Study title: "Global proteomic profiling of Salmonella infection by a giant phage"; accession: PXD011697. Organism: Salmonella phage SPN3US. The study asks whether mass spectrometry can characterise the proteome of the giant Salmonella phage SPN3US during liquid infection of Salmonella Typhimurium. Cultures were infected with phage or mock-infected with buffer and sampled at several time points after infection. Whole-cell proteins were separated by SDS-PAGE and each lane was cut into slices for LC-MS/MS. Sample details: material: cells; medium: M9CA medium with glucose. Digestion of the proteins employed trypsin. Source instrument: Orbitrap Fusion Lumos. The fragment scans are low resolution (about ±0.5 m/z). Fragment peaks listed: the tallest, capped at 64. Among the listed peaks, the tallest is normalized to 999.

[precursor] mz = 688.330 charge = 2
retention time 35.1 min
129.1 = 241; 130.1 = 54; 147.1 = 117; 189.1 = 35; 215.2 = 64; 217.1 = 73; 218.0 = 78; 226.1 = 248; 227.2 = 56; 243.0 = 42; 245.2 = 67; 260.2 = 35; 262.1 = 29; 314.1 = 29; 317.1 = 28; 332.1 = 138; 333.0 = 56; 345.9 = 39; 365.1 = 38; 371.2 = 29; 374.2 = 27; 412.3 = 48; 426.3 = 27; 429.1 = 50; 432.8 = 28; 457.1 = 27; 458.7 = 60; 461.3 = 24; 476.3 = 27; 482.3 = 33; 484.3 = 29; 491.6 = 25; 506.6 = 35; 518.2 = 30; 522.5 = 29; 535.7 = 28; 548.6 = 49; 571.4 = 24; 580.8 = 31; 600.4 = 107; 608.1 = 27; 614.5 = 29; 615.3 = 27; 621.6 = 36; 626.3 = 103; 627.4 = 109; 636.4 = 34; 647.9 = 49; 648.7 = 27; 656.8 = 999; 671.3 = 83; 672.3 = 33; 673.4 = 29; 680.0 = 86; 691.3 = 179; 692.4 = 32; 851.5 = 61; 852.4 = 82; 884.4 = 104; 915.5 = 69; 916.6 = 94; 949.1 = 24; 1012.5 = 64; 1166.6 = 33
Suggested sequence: SEDEPKPALM(+15.99)SR
How sure: 0.90
Formula: C56H94N16O22S | Calculated monoisotopic mass: 1374.6449 Da | Matched intensity: 10% | Bond coverage: 4 of 11 | Measured neutral mass: 1374.645 Da
Fragment ions: 189.1 a2; 217.1 b2; 245.2 y2-NH3; 262.1 y2; 314.1 b3-H2O; 332.1 b3; 461.3 b4; 915.5 y8